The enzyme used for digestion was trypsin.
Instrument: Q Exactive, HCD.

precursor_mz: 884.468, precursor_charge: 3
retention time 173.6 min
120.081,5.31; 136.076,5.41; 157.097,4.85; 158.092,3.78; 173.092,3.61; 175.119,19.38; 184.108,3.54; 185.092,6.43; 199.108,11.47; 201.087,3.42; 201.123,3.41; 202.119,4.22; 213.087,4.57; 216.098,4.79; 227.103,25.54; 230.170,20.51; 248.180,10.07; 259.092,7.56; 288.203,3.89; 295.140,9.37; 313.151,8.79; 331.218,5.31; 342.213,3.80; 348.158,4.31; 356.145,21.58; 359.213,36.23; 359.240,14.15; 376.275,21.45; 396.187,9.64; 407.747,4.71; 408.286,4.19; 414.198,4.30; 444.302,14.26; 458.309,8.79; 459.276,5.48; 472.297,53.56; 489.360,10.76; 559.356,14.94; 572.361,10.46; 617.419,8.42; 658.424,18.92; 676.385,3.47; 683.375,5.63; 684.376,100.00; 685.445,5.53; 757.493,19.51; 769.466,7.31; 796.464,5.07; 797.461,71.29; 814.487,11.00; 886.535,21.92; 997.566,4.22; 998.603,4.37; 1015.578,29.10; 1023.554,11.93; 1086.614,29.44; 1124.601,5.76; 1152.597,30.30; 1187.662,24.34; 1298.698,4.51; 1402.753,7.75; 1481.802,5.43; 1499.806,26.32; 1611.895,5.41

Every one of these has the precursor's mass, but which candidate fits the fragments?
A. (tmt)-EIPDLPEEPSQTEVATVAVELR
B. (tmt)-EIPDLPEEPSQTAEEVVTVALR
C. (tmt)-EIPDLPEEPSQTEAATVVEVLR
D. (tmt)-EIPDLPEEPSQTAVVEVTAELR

(tmt)-EIPDLPEEPSQTAEEVVTVALR, choice B. The counts of b and y ions that match are 12 for A, 19 for B, 13 for C and 13 for D.

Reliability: confident, 99%
Labelled peaks: 157.097 [internal PS-CO], 158.092 [y1-NH3], 173.092 [internal TA], 175.119 [y1], 185.092 [internal PS], 199.108 [internal PE-CO], 201.087 [internal AE], 201.123 [internal VT], 213.087 [internal PD], 216.098 [internal SQ], 227.103 [internal PE], 230.170 [whole tag], 259.092 [internal EE], 288.203 [y2], 295.140 [internal PSQ-H2O], 313.151 [internal PSQ], 331.218 [a1], 342.213 [y3-NH3], 356.145 [internal PEE], 359.213 [b1], 359.240 [y3], 414.198 [internal PSQT], 444.302 [a2], 458.309 [y4], 472.297 [b2], 559.356 [y5], 658.424 [y6], 684.376 [b4], 757.493 [y7], 769.466 [a5], 797.461 [b5], 886.535 [y8], 997.566 [y9-H2O], 1015.578 [y9], 1023.554 [b7], 1086.614 [y10], 1124.601 [a8], 1152.597 [b8], 1187.662 [y11], 1298.698 [y12-NH3], 1402.753 [y13], 1481.802 [y14-H2O], 1499.806 [y14]